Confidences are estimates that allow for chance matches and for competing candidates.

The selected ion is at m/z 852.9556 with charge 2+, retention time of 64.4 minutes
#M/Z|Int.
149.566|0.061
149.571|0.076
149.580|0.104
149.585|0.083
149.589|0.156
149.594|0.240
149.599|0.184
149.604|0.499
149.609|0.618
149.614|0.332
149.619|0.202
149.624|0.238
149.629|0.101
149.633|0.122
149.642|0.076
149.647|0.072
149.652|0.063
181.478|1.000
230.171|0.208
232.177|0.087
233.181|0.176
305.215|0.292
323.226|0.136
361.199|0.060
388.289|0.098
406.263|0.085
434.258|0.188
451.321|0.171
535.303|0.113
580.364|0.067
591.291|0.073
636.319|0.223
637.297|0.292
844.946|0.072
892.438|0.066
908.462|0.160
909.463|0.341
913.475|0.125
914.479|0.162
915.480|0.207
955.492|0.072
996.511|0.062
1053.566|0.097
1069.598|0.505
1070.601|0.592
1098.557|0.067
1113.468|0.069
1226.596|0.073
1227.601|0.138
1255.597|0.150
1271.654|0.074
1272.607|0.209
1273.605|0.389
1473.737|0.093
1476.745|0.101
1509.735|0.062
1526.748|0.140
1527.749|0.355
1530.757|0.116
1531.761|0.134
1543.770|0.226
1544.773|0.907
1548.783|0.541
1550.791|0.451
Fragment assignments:
m/z 305.215: whole tag
m/z 406.263: a1
m/z 434.258: b1
m/z 451.321: y1
m/z 535.303: y6^2
m/z 580.364: y2
m/z 636.319: b3
m/z 996.511: b6
m/z 1069.598: y6
m/z 1070.601: y6 M+1
m/z 1271.654: y8
Proposed peptides:
1. (tmtpro)-ESDGFREEK(tmtpro)	0.90
Modified residues: a TMTpro tag on the N-terminus and a TMTpro tag on K9 | Calculated mass: 1703.8976 Da | Intensity explained: 18% | Backbone bonds with an ion: 5 of 8 | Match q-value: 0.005 | Order taken from the database: S2-D3, G4-R6

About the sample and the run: The study's record names Homo sapiens and Mus musculus. Sample details: run type: fraction series; material: hippocampus; tmt channels: wild type and Crbn knockout mice (4 each); fraction: 7. Digestion enzyme: trypsin. Spectra were acquired by HCD fragmentation; the instrument was Orbitrap Eclipse.